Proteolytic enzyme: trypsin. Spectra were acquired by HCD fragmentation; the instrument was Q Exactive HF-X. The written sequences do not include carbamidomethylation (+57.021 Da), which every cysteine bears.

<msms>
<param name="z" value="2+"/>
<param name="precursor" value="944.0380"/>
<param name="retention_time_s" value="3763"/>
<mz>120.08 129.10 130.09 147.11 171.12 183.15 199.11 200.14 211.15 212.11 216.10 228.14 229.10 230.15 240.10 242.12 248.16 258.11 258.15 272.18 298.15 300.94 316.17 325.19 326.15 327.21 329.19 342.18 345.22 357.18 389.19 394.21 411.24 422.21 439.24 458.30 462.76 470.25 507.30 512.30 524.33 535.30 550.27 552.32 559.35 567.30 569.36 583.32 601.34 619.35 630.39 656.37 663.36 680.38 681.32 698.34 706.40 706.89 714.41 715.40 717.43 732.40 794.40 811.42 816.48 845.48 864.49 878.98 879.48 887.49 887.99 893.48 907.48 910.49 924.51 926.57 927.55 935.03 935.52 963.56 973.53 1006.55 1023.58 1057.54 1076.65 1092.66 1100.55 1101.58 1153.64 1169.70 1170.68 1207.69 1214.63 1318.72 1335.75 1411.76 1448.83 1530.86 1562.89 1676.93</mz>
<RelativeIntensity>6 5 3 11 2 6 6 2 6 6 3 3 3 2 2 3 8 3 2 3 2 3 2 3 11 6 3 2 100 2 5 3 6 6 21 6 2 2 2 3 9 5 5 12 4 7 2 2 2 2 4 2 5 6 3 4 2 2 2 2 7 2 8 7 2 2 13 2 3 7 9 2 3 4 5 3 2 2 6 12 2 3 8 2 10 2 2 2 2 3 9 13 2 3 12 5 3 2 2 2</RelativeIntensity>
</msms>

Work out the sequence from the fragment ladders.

The precursor's neutral mass is 1886.061 Da, given m/z 944.0380 and charge 2+.

We read the y series from the C-terminus, starting from water plus a proton (19.018):
y1 147.11: +128.09 = K
y2 248.16: +101.05 = T
y3 345.22: +97.06 = P
y4 458.30: +113.08 = L/I
y5 559.35: +101.05 = T
y6 630.39: +71.04 = A
y7 717.43: +87.04 = S
y8 864.49: +147.06 = F
y9 963.56: +99.07 = V
y10 1076.65: +113.09 = L/I
y11 1207.69: +131.04 = M
y12 1335.75: +128.06 = Q
y13 1448.83: +113.08 = L/I
y15 1676.93: +228.10 = tentatively D + L/I, or E + V, or M + P, or N + N, order unknown
Going from the last y ion to the whole peptide (MH+): 210.14 = tentatively L/I + P, order unknown

With a proton (1.007) as the starting point, the b ladder from the N-terminus reads:
b2 211.15: +210.14 = tentatively L/I + P, order unknown
b3 325.19: +114.04 = N
b4 439.24: +114.05 = N
b5 552.32: +113.08 = L/I
b6 680.38: +128.06 = Q
b7 811.42: +131.04 = M
b8 924.51: +113.09 = L/I
b9 1023.58: +99.07 = V

Partial sequence: (210.14 Da)NNLQMLVFSATLPTK. Any L could be I.

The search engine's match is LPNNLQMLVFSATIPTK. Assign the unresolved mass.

LP accounts for the 210.14 gap (calc. 210.137).
Whole peptide: calculated 1886.034 Da, measured 1886.061.

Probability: 99%
Explained peaks: y1 = 147.11, y2 = 248.16, y3 = 345.22, y4 = 458.30, y5 = 559.35, y6 = 630.39, y7 = 717.43, y8 = 864.49, y9 = 963.56, y10 = 1076.65, y11 = 1207.69, y12 = 1335.75, y13 = 1448.83, y14 = 1562.89, y15 = 1676.93, y16(2+) = 887.49, b2 = 211.15, b3 = 325.19, b4 = 439.24, b5 = 552.32, b6 = 680.38, b7 = 811.42, b8 = 924.51, b9 = 1023.58, y1-H2O = 129.10, y1-NH3 = 130.09, y2-H2O = 230.15, y3-H2O = 327.21, y12-NH3 = 1318.72, y16-NH3(2+) = 878.98, b4-NH3 = 422.21, b5-NH3 = 535.30, b6-NH3 = 663.36, b7-NH3 = 794.40, b8-NH3 = 907.48, b9-NH3 = 1006.55, b13-H2O = 1411.76, a2 = 183.15, a4 = 411.24, a5 = 524.33, parent-H2O(2+) = 935.03, parent-NH3(2+) = 935.52, internal PT-CO = 171.12, internal PT = 199.11, internal NL-CO = 200.14, internal PN = 212.11, internal NL = 228.14, internal NN = 229.10, internal PNN = 326.15, internal NNL = 342.18, internal NNLQ = 470.25, internal PNNLQ = 567.30, internal PNNLQM = 698.34, F immonium = 120.08, y16-NH3(2+)+i = 879.48, y16(2+)+i = 887.99